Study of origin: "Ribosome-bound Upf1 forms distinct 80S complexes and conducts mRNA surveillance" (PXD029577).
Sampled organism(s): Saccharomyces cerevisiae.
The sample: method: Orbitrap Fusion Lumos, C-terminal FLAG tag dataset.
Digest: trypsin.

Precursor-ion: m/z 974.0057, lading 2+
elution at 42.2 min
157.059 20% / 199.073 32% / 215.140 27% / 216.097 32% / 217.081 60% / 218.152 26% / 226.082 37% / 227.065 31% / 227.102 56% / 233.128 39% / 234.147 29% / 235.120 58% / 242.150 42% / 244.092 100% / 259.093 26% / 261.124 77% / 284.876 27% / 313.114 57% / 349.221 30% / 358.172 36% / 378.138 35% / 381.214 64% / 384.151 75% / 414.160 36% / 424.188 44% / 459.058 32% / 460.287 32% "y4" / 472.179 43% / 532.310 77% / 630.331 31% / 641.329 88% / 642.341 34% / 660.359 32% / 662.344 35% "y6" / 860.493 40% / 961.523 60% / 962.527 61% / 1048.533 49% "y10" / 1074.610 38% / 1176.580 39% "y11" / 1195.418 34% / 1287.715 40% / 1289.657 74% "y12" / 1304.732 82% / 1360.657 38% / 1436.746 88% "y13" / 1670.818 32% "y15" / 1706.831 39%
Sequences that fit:
1. IYPHFIQGLTDSDATLR (prob. 90%)
Chemical formula: C88H135N23O27
Precursor mass error: +3.6 ppm
Cleavages seen: 7 of 16
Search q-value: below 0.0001
Organism: Saccharomyces cerevisiae
Neutral mass: 1945.997 Da
Order not shown by the fragments: I1-Y2, P3-H4, G8-D11, S12-D13, A14-R17